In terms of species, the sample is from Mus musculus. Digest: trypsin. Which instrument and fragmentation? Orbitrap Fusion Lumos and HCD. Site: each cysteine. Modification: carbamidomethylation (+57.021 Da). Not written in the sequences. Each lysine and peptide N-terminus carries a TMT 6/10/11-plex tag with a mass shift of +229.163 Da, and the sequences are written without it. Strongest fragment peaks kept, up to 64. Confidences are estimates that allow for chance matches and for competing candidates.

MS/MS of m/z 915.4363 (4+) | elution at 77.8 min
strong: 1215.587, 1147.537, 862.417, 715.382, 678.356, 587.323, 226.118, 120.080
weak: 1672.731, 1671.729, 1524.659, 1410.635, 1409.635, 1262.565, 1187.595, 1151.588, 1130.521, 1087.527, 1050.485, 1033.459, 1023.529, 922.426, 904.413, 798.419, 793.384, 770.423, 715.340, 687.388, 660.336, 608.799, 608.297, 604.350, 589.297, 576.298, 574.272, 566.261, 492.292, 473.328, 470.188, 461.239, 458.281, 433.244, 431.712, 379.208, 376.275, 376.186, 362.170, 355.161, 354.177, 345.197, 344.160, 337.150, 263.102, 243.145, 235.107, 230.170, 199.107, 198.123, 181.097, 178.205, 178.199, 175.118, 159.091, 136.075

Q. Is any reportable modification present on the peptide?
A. Reportable modification: yes; oxidation on M5.

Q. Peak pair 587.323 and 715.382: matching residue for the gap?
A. Measured gap 128.059 versus residue mass 128.059: a match to glutamine (Q).

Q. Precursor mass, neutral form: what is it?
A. 3657.716 Da. Working: subtract the proton mass 1.00728 from the m/z, then multiply by 4.

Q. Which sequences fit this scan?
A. DIEQM(ox)PQQPTYVQALFDFDPQEDGELGFR (very high, 99%)

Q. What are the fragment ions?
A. 120.08 = immonium F | 136.08 = immonium Y | 175.12 = y1 | 181.10 = internal PT-H2O | 198.12 = internal PQ-CO | 199.11 = internal PT | 226.12 = internal PQ | 230.17 = cleaved tag | 235.11 = internal FD-CO | 263.10 = internal FD | 337.15 = internal PQE-H2O | 344.16 = internal PTY-H2O | 345.20 = b1 | 354.18 = internal PQQ | 355.16 = internal PQE | 362.17 = internal PTY | 376.19 = internal LFD | 379.21 = y3 | 458.28 = b2 | 461.24 = internal PTYV | 470.19 = internal DPQE | 492.29 = y4 | 574.27 = y10²⁺ | 587.32 = b3 | 589.30 = internal PTYVQ | 660.34 = internal PTYVQA | 678.36 = y6 | 687.39 = a4 | 715.34 = internal PQQPTY | 715.38 = b4 | 793.38 = y7 | 798.42 = b5-CH4SO | 862.42 = b5 | 904.41 = y8-H2O | 922.43 = y8 | 1023.53 = b7-CH4SO | 1033.46 = y9-NH3 | 1050.49 = y9 | 1087.53 = b7 | 1130.52 = y10-NH3 | 1147.54 = y10 | 1151.59 = b8-CH4SO | 1187.60 = a8 | 1215.59 = b8 | 1262.57 = y11 | 1409.64 = y12 | 1410.64 = y12 iso1 | 1524.66 = y13 | 1671.73 = y14 | 1672.73 = y14 iso1

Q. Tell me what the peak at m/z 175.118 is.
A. What appears at m/z 175.118 is y1, namely the last residue (R), charge 1+.